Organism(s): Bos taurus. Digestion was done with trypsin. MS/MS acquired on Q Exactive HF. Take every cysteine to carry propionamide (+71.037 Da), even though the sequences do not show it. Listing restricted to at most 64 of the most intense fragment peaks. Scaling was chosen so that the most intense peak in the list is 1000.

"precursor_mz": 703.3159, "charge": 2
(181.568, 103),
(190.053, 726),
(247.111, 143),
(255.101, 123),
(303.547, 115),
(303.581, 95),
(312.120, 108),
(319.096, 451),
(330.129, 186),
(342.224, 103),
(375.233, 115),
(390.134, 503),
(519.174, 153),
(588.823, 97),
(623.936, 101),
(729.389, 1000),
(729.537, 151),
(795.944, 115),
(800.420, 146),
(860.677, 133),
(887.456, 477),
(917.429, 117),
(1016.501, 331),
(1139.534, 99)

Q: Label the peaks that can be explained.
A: 375.233 y3, 729.389 y7, 800.420 y8, 887.456 y9, 1016.501 y10, 190.053 b1, 319.096 b2, 390.134 b3, 519.174 b4, 312.120 internal EAE-H2O, 330.129 internal EAE

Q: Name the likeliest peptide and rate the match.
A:
1. [Acetyl]-M[Oxidation]EAESAPAGESLR (0.99)

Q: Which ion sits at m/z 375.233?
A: You are looking at y3 at m/z 375.233, which corresponds to the last 3 residues (SLR), charge 1+.

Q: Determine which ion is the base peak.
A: It is y7 at m/z 729.389: the last 7 residues (PAGESLR), charge 1+.